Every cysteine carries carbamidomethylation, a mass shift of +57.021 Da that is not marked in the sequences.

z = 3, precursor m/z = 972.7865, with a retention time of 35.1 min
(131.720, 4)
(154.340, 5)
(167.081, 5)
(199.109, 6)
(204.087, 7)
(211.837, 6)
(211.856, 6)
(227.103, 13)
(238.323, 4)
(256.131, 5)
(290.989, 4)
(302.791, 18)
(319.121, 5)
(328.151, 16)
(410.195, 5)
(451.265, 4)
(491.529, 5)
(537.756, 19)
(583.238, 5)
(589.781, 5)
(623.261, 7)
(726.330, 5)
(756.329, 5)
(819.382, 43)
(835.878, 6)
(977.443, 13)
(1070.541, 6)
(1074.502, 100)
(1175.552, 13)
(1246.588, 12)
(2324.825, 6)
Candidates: {"GSEPETPSEKIEGSNGAATPSAPVCGSGSR": "60%", "another sequence or form": "40%"}
Peak identities: {"199.11": "TP internal", "227.10": "EP internal", "256.13": "PSA internal", "328.15": "PET internal", "410.20": "y8++", "537.76": "y11++", "583.24": "b6-H2O", "623.26": "y6", "819.38": "y8", "835.88": "b17++", "977.44": "y10", "1074.50": "y11", "1175.55": "y12", "1246.59": "y13"}

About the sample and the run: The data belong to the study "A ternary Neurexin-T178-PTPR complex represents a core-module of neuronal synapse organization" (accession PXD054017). Species in the dataset: Mus musculus and Rattus norvegicus. Peptides were generated by digestion with trypsin. The experiment used HCD for fragmentation.